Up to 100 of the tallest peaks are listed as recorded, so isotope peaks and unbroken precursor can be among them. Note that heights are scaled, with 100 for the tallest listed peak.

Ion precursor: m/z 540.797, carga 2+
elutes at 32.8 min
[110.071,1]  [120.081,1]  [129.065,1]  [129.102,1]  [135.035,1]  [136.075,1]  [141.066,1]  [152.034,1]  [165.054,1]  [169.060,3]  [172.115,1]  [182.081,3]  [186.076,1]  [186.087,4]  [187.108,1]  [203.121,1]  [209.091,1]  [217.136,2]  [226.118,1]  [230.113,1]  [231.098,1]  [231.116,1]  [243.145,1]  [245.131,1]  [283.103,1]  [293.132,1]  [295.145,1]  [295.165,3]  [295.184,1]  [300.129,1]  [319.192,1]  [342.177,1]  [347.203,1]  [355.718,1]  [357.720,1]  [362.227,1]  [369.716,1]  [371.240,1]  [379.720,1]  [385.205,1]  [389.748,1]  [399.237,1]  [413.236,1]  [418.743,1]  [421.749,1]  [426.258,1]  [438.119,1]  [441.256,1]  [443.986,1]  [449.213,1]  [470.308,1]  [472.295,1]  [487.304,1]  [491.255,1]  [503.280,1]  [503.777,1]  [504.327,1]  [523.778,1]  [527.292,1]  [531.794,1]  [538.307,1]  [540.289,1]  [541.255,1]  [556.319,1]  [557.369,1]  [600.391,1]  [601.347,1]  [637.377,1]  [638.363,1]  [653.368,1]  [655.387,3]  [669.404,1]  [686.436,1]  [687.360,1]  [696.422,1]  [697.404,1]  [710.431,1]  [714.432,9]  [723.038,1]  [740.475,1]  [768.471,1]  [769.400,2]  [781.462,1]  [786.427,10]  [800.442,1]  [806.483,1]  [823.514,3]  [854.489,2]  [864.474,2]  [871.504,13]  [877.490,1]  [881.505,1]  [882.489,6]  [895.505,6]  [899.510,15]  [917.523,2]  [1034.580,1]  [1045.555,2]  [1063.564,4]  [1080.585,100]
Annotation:
136.075  Y immonium
169.060  b2-NH3
182.081  y1
186.087  b2
283.103  b3-NH3
295.165  y2
300.129  b3
319.192  b6-H2O^2+
371.240  int NKK
385.205  b7-NH3^2+
441.256  b8-H2O^2+
470.308  int NKKV
472.295  int KVMI
487.304  int KKVM
503.777  y8-NH3^2+
531.794  prec-H2O^2+
538.307  b5-H2O
556.319  b5
637.377  b6-H2O
638.363  b6-NH3
653.368  y5
655.387  b6
769.400  b7-NH3
781.462  y6
786.427  b7
881.505  b8-H2O
882.489  b8-NH3
895.505  y7
899.510  b8
1080.585  prec
Peptide: GQNKKVMIY
Assignment confidence: 99%
Modified residues: none | Molecular formula: C48H81N13O13S | Theoretical neutral mass: 1079.5798 Da | Intensity explained: 70% | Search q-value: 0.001 | Precursor neutral mass: 1079.579 Da | Order not shown by the fragments: G1-Q2

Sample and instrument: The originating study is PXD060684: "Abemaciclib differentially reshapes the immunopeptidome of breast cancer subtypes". Organism: Homo sapiens. Experimental condition: strain: CAMA-1; material: cell line; health: breast adenocarcinoma (HR+); treatment: abemaciclib. Enzyme: none (no digestion step). Instrument for these spectra: LTQ FT.